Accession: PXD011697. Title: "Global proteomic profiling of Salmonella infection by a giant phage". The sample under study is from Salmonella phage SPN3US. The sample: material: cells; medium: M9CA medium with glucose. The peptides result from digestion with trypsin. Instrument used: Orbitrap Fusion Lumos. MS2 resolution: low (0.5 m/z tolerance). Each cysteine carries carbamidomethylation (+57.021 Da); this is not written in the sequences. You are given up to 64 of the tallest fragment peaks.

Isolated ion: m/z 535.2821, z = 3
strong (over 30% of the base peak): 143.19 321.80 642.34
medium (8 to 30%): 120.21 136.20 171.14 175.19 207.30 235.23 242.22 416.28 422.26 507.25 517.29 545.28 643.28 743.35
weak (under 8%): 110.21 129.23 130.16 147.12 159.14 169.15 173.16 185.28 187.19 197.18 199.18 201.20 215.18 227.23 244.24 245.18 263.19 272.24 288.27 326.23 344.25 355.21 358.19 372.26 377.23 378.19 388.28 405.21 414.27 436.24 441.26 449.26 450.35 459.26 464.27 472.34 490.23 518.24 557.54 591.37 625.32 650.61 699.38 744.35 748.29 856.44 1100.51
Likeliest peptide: GLAYVDELTPEQIR (0.99)
Modified residues: none
Elemental formula: C71H114N18O24
Calculated monoisotopic mass: 1602.8253 Da
Precursor error: -0.5 ppm
Intensity explained: 58%
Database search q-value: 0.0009
Neutral mass: 1602.824 Da
Residues the ladder does not order: G1-L2, D6-E7
Fragment assignments:
136.20  imm. Y
143.19  a2
171.14  b2
175.19  y1
242.22  b3
288.27  y2
321.80  y5++
372.26  y6++
377.23  a4
405.21  b4
416.28  y3
422.26  b8-H2O++
545.28  y4
625.32  y5-NH3
642.34  y5
643.28  y5 M+1
743.35  y6
744.35  y6 M+1
748.29  b7
856.44  y7
1100.51  y9